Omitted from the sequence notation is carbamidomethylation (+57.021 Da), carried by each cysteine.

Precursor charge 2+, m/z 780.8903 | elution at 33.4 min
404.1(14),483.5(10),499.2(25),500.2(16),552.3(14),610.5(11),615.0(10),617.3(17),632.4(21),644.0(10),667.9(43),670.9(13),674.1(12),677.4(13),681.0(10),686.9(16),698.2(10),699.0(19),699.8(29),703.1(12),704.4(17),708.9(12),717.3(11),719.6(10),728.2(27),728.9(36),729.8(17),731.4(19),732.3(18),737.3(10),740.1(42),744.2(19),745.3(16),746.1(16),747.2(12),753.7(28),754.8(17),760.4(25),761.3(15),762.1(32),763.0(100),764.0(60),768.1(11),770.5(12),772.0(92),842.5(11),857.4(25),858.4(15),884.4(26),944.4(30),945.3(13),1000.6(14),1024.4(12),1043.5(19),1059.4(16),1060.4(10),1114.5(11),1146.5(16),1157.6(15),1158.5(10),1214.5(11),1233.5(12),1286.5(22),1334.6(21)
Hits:
- IITSSDSPQEVEAGK: very strong, 99%
Chemical formula: C65H109N17O27; Calculated mass: 1559.7679 Da; Precursor mass error: -1.2 ppm; Share of listed intensity explained: 34%; Cleavages seen: 10 of 14; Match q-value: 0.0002; Neutral mass: 1559.766 Da
Explained peaks: y4 (404.1); b6 (617.3); y6 (632.4); y13++ (667.9); b7 (704.4); y7 (760.4); y7 isotope (761.3); prec-H2O++ (772.0); y8 (857.4); y8 isotope (858.4); y9 (944.4); y9 isotope (945.3); y10 (1059.4); y10 isotope (1060.4); y11 (1146.5); b11 (1157.6); b11 isotope (1158.5); y12 (1233.5); b12 (1286.5); y13 (1334.6)

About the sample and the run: Only two runs are present: one labelled as a control and one labelled 'PDSSalt', probably a salt treatment or a different sample type. The digesting enzyme was trypsin. Acquired with CID fragmentation. Fragment masses are of low resolution, good to about 0.5 m/z.